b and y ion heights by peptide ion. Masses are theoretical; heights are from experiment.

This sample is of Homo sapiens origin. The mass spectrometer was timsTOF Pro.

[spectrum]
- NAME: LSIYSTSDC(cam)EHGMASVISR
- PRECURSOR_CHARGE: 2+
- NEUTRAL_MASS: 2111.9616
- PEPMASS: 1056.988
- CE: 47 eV
{314.207, 100%} <b3>
{375.235, 23%} <y3>
{474.303, 58%} <y4>
{477.271, 65%} <b4>
{561.336, 73%} <y5>
{564.303, 30%} <b5>
{632.373, 44%} <y6>
{820.435, 55%} <y8>
{867.409, 39%} <b8>
{957.493, 27%} <y9>
{1086.536, 45%} <y10>
{1361.594, 33%} <y12>
{1636.705, 21%} <y15>

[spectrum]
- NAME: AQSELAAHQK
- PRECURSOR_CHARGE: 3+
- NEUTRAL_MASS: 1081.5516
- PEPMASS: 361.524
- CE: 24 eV
{275.171, 32%} <y2>
{287.135, 27%} <b3>
{412.230, 60%} <y3>
{483.267, 91%} <y4>
{554.305, 100%} <y5>
{667.389, 91%} <y6>

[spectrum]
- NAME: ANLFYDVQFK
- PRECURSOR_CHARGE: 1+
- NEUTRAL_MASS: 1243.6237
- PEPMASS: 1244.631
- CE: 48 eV
{294.181, 100%} <y2>
{422.240, 93%} <y3>
{521.308, 28%} <y4>
{724.330, 95%} <b6>
{799.398, 23%} <y6>
{823.398, 88%} <b7>
{951.457, 56%} <b8>
{1098.526, 60%} <b9>

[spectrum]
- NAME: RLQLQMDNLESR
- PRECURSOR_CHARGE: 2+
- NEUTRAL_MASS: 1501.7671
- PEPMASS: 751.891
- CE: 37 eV
{262.151, 100%} <y2>
{511.335, 49%} <b4>
{618.321, 38%} <y5>
{733.348, 93%} <y6>
{885.461, 55%} <b7>
{999.504, 71%} <b8>

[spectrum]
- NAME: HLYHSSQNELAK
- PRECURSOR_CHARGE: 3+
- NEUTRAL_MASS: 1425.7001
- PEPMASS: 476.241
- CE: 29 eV
{251.150, 60%} <b2>
{276.140, 27%} <b4^2>
{319.656, 81%} <b5^2>
{331.234, 37%} <y3>
{363.172, 40%} <b6^2>
{395.209, 27%} <y7^2>
{414.214, 100%} <b3>
{427.201, 52%} <b7^2>
{460.277, 19%} <y4>
{484.223, 73%} <b8^2>
{507.254, 37%} <y9^2>
{548.744, 36%} <b9^2>
{551.273, 18%} <b4>
{574.320, 35%} <y5>
{605.286, 38%} <b10^2>
{638.305, 68%} <b5>
{702.378, 22%} <y6>
{725.337, 25%} <b6>
{789.410, 9%} <y7>
{853.395, 16%} <b7>
{876.442, 9%} <y8>
{967.438, 20%} <b8>
{1013.501, 18%} <y9>
{1096.481, 18%} <b9>

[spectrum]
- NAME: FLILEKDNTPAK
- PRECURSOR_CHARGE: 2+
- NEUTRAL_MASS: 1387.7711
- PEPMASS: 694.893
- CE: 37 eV
{261.160, 60%} <b2>
{315.203, 100%} <y3>
{374.244, 27%} <b3>
{645.320, 46%} <y6>
{773.415, 68%} <y7>
{859.492, 75%} <b7>
{1015.542, 65%} <y9>
{1242.673, 25%} <b11>

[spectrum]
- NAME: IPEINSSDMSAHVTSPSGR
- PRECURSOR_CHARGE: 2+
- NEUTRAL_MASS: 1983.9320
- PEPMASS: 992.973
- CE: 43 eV
{319.172, 8%} <y3>
{340.187, 45%} <b3>
{416.225, 79%} <y4>
{453.271, 37%} <b4>
{503.257, 48%} <y5>
{567.314, 57%} <b5>
{604.305, 100%} <y6>
{654.346, 66%} <b6>
{703.373, 58%} <y7>
{741.378, 41%} <b7>
{840.432, 63%} <y8>
{856.405, 70%} <b8>
{911.469, 33%} <y9>
{987.445, 29%} <b9>
{998.501, 15%} <y10>
{1074.477, 34%} <b10>
{1129.542, 34%} <y11>
{1145.514, 14%} <b11>
{1244.569, 26%} <y12>
{1331.601, 8%} <y13>
{1381.642, 6%} <b13>
{1418.633, 15%} <y14>
{1482.689, 25%} <b14>

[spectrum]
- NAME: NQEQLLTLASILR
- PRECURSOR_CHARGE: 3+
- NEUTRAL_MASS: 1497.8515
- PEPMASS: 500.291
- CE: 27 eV
{243.109, 17%} <b2>
{288.203, 60%} <y2>
{372.151, 40%} <b3>
{401.287, 28%} <y3>
{488.319, 55%} <y4>
{500.210, 9%} <b4>
{559.356, 100%} <y5>
{564.361, 11%} <y10^2>
{613.294, 54%} <b5>
{672.440, 61%} <y6>
{773.488, 63%} <y7>
{827.426, 21%} <b7>
{886.572, 10%} <y8>
{940.510, 17%} <b8>